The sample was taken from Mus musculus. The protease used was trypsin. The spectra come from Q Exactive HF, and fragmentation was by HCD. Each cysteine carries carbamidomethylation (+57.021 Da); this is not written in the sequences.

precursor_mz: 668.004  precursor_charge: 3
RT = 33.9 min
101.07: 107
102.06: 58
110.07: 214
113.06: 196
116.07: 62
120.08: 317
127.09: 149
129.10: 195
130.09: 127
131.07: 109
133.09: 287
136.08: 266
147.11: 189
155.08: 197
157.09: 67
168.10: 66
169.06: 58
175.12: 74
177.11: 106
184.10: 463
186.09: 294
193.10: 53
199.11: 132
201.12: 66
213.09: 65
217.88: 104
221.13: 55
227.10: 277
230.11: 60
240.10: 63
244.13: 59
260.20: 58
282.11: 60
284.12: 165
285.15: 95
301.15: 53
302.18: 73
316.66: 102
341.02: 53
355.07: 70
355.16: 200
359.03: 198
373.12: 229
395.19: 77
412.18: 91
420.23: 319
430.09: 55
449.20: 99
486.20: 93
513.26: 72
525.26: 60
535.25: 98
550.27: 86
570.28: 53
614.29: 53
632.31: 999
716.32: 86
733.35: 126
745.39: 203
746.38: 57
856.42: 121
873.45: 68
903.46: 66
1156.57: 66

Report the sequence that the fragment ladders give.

The neutral mass of the precursor (m/z 668.004, 3+) is 2000.990 Da.

y ions read from the C-terminal end; the starting point is water plus a proton (19.018):
y1 147.11: +128.09 = K
y2 260.20: +113.09 = L/I
y3 420.23: +160.03 = C(+57.02)
y4 535.25: +115.02 = D
y5 632.31: +97.06 = P
y6 745.39: +113.08 = L/I
y7 873.45: +128.06 = Q
y ion 1156.57: +283.12 = perhaps P + W (order unknown)
Gap between the last y ion and the whole peptide (MH+): 845.43 = a gap that this step does not resolve

b-ion series, N-terminus onward, starting at 1.007 (a proton):
b2 186.09: +185.08 = perhaps A + N, or G + Q (order unknown)
b3 285.15: +99.06 = V
b ion 513.26: +228.11 = perhaps D + L/I, or E + V, or M + P (order unknown)
b ion 570.28: +57.02 = G
b ion 733.35: +163.07 = Y
b ion 903.46: +170.11 = perhaps A + V, or G + L/I (order unknown)

Given the precursor mass, the b ion at 733.35 and the y ion at 1156.57 break bonds that are 113.08 apart: L/I
Given the precursor mass, the b ion at 903.46 and the y ion at 1156.57 break bonds that are 57.03 apart: G
Given the precursor mass, the b ion at 903.46 and the y ion at 873.45 break bonds that are 226.09 apart: perhaps E + P (order unknown)

These singly charged ions give only part of the sequence: <gap 185.08>V<gap 228.11>GYLG<gap 226.09>QLPDCLK. Mass does not tell L from I, so L stands for either.

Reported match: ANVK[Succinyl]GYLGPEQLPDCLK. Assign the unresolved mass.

AN accounts for the 185.08 gap (calc. 185.080).
K[Succinyl] accounts for the 228.11 gap (calc. 228.111).
PE accounts for the 226.09 gap (calc. 226.095).
The whole peptide comes to 2000.988 Da, against 2000.990 measured.

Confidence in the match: 99%
Assigned peaks: y5 (632.31) | y3 (420.23) | b2 (186.09) | internal PE (227.10) | Y immonium (136.08) | internal PDC (373.12) | y6 (745.39) | internal PEQ (355.16) | internal GP (155.08) | y1-H2O (129.10) | y1 (147.11) | internal GPE (284.12) | internal GP-CO (127.09) | internal PE-CO (199.11) | y1-NH3 (130.09) | b6 (733.35) | y7-NH3 (856.42) | Q immonium (101.07) | y5++ (316.66) | internal K[Succinyl]GY (449.20) | y4 (535.25) | b3 (285.15) | internal GPEQ (412.18) | y9++ (550.27) | b6-NH3 (716.32) | b4 (513.26) | y7 (873.45) | y10 (1156.57) | b8 (903.46) | internal PD (213.09) | b2-NH3 (169.06) | E immonium (102.06) | y2 (260.20) | b5 (570.28) | y5-H2O (614.29)